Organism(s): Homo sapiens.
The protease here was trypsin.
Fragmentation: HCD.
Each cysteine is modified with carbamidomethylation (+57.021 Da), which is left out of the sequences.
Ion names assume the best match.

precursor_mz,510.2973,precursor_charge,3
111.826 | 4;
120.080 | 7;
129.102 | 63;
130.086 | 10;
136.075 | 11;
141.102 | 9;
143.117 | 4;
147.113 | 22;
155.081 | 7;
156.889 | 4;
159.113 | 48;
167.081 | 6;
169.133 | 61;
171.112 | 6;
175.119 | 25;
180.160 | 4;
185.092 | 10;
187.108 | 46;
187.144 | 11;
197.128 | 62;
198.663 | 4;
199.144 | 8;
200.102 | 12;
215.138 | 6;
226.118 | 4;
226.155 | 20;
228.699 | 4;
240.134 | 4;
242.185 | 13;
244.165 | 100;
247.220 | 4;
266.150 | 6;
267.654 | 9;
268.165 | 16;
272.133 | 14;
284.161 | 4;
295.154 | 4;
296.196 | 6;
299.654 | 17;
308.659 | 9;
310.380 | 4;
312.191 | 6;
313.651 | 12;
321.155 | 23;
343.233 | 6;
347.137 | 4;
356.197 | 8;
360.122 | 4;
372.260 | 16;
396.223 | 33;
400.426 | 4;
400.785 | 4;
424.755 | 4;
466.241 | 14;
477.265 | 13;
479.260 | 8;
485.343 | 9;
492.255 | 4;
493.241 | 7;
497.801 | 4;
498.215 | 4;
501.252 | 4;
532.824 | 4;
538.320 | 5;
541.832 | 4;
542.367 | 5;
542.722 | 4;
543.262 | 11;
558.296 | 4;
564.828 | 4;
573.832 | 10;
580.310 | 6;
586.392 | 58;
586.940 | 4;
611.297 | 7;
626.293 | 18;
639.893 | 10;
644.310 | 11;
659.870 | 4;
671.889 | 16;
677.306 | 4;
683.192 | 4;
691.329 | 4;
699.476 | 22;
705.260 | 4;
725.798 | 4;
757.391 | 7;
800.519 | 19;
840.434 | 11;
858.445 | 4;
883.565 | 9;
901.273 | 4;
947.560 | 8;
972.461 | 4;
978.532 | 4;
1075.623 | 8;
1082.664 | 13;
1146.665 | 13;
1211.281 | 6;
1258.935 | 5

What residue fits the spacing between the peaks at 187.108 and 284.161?
Subtraction gives 97.053, which matches the residue mass of proline (P) (97.053).

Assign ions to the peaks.
147.113 (y1 +K), 244.165 (y2 +P), 372.260 (y3 +K), 485.343 (y4 +L), 586.392 (y5 +T), 699.476 (y6 +L), 800.519 (y7 +T), 947.560 (y8 +M[+15.9949]), 1075.623 (y9 +Q), 1146.665 (y10 +A), 573.832 (y10(2+)), 671.889 (y12(2+) +PV), 187.108 (b2 +VS), 284.161 (b3 +P), 129.102 (y1-H2O), 130.086 (y1-NH3), 226.155 (y2-H2O), 883.565 (y8-CH4SO), 541.832 (y10-CH4SO(2+)), 564.828 (y10-H2O(2+)), 639.893 (y12-CH4SO(2+)), 266.150 (b3-H2O), 159.113 (a2), 268.165 (int. PVA), 343.233 (int. TLK), 347.137 (int. AQM[+15.9949]), 396.223 (int. PVAQ), 543.262 (int. PVAQM[+15.9949]), 644.310 (int. PVAQM[+15.9949]T)

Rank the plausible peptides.
VSPVAQM[+15.9949]TLTLKPK (prob. 99%)